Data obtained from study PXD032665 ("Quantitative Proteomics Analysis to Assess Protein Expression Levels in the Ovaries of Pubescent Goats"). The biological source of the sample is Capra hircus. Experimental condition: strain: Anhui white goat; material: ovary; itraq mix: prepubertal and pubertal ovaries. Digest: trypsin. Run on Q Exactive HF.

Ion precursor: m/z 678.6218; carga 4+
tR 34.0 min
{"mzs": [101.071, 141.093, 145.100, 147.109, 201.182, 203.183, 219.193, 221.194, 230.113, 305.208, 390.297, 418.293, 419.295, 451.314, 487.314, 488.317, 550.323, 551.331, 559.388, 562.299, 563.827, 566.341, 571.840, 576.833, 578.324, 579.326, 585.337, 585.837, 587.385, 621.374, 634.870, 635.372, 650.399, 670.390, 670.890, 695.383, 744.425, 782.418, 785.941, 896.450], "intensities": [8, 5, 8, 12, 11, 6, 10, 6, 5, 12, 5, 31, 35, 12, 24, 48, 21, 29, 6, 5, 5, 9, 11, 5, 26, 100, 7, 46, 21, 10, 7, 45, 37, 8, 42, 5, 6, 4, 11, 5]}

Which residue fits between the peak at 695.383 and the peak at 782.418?
The gap comes to 87.035. The residue that fits is serine (S), residue mass 87.032.

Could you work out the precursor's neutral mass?
Mass (neutral) 2710.458 Da, computed as (m/z − 1.00728) × 4.

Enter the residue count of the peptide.
A total of 16 residues.

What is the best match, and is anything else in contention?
{"(itraq8)-K(itraq8)TC(cam)TAVAFTQVNSEDK(itraq8)": "almost certain"}

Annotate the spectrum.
{"101.071": "imm Q", "305.208": "intact tag", "451.314": "y1", "550.323": "b4^2", "562.299": "y7^2", "566.341": "y2", "576.833": "b5-H2O^2", "585.837": "b5^2", "635.372": "b6^2", "670.890": "b7^2", "695.383": "y3", "744.425": "b8^2", "782.418": "y4", "785.941": "b9-H2O^2", "896.450": "y5"}